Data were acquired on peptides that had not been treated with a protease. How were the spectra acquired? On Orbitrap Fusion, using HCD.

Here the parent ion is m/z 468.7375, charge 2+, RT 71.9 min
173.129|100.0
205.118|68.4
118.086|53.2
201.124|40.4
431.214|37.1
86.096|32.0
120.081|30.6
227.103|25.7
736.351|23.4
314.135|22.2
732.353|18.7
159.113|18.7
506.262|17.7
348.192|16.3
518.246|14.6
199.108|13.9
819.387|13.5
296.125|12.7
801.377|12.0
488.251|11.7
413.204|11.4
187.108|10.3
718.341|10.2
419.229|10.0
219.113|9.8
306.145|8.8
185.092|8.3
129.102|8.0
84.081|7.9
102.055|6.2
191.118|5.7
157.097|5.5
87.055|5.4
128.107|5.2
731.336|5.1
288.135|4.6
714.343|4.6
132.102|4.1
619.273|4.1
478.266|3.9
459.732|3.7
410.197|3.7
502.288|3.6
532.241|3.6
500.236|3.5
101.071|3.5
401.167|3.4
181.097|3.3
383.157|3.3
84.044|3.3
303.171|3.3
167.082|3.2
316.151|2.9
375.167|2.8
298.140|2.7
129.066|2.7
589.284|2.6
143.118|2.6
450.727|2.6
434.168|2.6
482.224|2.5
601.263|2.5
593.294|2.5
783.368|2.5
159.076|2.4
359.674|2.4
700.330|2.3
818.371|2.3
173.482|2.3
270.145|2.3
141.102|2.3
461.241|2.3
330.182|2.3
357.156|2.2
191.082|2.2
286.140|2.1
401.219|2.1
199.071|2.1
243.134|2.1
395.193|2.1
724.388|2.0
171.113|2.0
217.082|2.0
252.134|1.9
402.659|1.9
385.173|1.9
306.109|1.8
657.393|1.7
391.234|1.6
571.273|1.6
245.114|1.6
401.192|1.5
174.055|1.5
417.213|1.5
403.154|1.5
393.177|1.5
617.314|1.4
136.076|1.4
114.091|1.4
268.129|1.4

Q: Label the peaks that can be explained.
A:
- 118.086: y1 +V
- 205.118: y2 +S
- 431.214: y4 +PE
- 518.246: y5 +S
- 589.284: y6 +A
- 736.351: y7 +F
- 201.124: b2 +SI
- 348.192: b3 +F
- 419.229: b4 +A
- 506.262: b5 +S
- 732.353: b7 +PE
- 819.387: b8 +S
- 187.108: y2-H2O
- 316.151: y3-H2O
- 413.204: y4-H2O
- 500.236: y5-H2O
- 571.273: y6-H2O
- 718.341: y7-H2O
- 330.182: b3-H2O
- 401.219: b4-H2O
- 488.251: b5-H2O
- 714.343: b7-H2O
- 801.377: b8-H2O
- 173.129: a2
- 391.234: a4
- 478.266: a5
- 459.732: parent-H2O^2
- 157.097: int. SP-CO
- 159.076: int. AS
- 167.082: int. SP-H2O
- 185.092: int. SP
- 191.118: int. FA-CO
- 199.071: int. ES-H2O
- 199.108: int. PE-CO
- 217.082: int. ES
- 219.113: int. FA
- 227.103: int. PE
- 288.135: int. FAS-H2O
- 296.125: int. SPE-H2O
- 306.145: int. FAS
- 314.135: int. SPE
- 385.173: int. ASPE
- 401.167: int. SPES
- 84.044: immonium E-H2O
- 86.096: immonium L/I
- 102.055: immonium E
- 120.081: immonium F

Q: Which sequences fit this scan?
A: SIFASPESV 0.99

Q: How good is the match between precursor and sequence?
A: The theoretical m/z is 468.7373, which gives an error of +0.5 ppm.

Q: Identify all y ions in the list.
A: y1, y2, y4, y5, y6 and y7.